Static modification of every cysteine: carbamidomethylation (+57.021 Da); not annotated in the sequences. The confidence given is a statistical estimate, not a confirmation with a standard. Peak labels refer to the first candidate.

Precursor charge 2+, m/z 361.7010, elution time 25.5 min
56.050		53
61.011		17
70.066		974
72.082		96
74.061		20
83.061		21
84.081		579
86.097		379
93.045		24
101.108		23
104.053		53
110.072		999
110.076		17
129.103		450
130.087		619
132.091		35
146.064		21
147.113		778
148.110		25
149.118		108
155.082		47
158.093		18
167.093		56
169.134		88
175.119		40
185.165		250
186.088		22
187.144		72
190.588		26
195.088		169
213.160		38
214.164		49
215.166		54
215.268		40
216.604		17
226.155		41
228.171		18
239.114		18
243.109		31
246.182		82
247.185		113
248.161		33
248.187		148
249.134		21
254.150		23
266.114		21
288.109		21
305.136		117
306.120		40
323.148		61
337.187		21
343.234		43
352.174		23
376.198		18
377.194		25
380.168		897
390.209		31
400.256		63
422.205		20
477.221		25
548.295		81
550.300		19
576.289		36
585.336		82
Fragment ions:
70.066: imm. P
72.082: imm. V
84.081: imm. K-NH3
101.108: imm. K
110.072: imm. H
129.103: y1-H2O
130.087: y1-NH3
147.113: y1
155.082: int. GP
158.093: int. GQ-CO
167.093: a2
186.088: int. GQ
190.588: b4++
195.088: b2
228.171: y2-H2O
239.114: b5++
243.109: int. GQG
246.182: y2
254.150: int. GPV
305.136: b3-H2O
306.120: b3-NH3
323.148: b3
343.234: y3
352.174: a4
380.168: b4
400.256: y4
477.221: b5
548.295: a6
576.289: b6
585.336: y6
Best candidate: HGQGPVK
Posterior probability: 99%
Modified residues: none
Chemical formula: C31H51N11O9
Error: +0.4 ppm
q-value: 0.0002
Residues the ladder does not order: none

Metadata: Sample origin: Staphylococcus aureus. Protease used: trypsin. The peptides were measured on Q Exactive HF.